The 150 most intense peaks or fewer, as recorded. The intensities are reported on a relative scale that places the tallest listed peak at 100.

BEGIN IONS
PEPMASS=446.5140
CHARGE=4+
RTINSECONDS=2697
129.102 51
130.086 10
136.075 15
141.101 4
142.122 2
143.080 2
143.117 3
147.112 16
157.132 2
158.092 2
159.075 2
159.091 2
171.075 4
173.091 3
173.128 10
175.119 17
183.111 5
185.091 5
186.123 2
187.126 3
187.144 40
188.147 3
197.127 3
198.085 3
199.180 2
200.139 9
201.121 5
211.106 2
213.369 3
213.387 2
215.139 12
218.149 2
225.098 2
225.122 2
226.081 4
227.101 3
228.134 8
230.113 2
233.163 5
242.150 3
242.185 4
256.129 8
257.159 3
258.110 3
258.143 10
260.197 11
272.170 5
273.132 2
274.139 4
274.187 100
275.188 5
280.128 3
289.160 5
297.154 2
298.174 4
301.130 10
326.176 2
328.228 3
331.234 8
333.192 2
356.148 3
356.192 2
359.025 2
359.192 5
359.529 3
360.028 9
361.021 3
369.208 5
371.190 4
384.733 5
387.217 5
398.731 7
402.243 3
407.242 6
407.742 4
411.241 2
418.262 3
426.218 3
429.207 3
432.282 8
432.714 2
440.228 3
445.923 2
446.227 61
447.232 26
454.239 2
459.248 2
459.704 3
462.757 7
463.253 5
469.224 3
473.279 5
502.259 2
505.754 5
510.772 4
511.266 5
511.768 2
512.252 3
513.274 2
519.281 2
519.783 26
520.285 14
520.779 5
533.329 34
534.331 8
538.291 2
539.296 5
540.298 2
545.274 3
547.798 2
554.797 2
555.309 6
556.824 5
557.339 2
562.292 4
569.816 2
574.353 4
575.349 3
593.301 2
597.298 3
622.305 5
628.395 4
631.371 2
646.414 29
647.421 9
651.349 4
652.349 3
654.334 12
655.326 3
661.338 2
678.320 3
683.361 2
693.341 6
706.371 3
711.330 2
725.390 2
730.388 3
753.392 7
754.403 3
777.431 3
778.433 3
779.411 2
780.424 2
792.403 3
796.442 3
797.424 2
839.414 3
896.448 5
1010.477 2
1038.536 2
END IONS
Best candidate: AKKPQ[Deamidated]ELQNVLTTALK
How sure: 80%
Could also be: AKKPQELQ[Deamidated]NVLTTALK (confidence 10%)
Precursor neutral mass: 1782.027 Da
Peak identities (best match): 129.102 [y1-H2O]; 130.086 [y1-NH3]; 147.112 [y1]; 183.111 [b2-NH3]; 200.139 [b2]; 242.185 [y2-H2O]; 256.129 [internal-TTA-H2O]; 260.197 [y2]; 274.139 [internal-TTA]; 331.234 [y3]; 356.148 [internal-PQ[Deamidated]E]; 356.192 [internal-LQN]; 371.190 [internal-ELQ]; 398.731 [b7++]; 432.282 [y4]; 462.757 [b8++]; 510.772 [b9-H2O++]; 511.266 [b9-NH3++]; 511.768 [b9-NH3++ isotope]; 519.783 [b9++]; 520.285 [b9++ isotope]; 533.329 [y5]; 534.331 [y5 isotope]; 628.395 [y6-H2O]; 646.414 [y6]; 647.421 [y6 isotope]; 711.330 [internal-PQ[Deamidated]ELQN]

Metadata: Sample species: Maribacter sp. MAR_2009_72. Recorded for this sample: strain: MAR_2009_72 (DSM 29384); material: cells; medium: HaHa_100V with 0.3 g/L casamino acids; treatment: galactose; dose: 2 g/L; time: harvest at OD600 0.25. Protease for the digest: trypsin. Fragmentation: HCD; instrument: Q Exactive HF.